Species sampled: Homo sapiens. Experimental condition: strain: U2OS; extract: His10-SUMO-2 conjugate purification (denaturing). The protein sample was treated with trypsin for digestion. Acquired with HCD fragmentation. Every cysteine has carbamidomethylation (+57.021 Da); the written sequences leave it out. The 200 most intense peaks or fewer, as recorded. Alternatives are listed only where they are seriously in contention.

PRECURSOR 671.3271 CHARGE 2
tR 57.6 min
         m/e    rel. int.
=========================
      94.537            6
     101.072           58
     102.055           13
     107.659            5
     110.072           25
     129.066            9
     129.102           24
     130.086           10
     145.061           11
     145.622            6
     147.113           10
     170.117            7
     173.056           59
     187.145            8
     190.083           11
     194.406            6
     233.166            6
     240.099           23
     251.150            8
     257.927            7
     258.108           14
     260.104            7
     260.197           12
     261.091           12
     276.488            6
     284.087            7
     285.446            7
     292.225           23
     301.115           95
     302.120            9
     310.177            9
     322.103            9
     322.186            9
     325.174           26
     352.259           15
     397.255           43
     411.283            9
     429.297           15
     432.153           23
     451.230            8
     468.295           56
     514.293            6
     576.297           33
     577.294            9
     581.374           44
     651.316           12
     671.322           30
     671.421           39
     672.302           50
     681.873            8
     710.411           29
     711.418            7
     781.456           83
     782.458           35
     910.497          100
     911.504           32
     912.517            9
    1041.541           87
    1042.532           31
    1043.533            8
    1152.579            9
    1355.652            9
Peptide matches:
1) [Carbamyl]-EQMEAEIAHLK: 0.99
Elemental formula: C56H92N16O20S
Calculated mass: 1340.6395 Da
From protein: Kinectin (KTN1, Q86UP2)
Precursor neutral mass: 1340.640 Da
Matched peaks: Imm-Q = 101.07, Imm-E = 102.06, Imm-H = 110.07, y1-H2O = 129.10, y1-NH3 = 130.09, a1 = 145.06, y1 = 147.11, b1 = 173.06, internal HL = 251.15, internal QM = 260.10, y2 = 260.20, internal ME = 261.09, b2-NH3 = 284.09, b2 = 301.12, b2 iso1 = 302.12, internal IAH = 322.19, y3 = 397.26, b3 = 432.15, internal EIAH = 451.23, y4 = 468.30, y10-H2O++ = 576.30, y5 = 581.37, parent++ = 671.32, y6 = 710.41, y6 iso1 = 711.42, y7 = 781.46, y7 iso1 = 782.46, y8 = 910.50, y8 iso1 = 911.50, y9 = 1041.54, y10-NH3 = 1152.58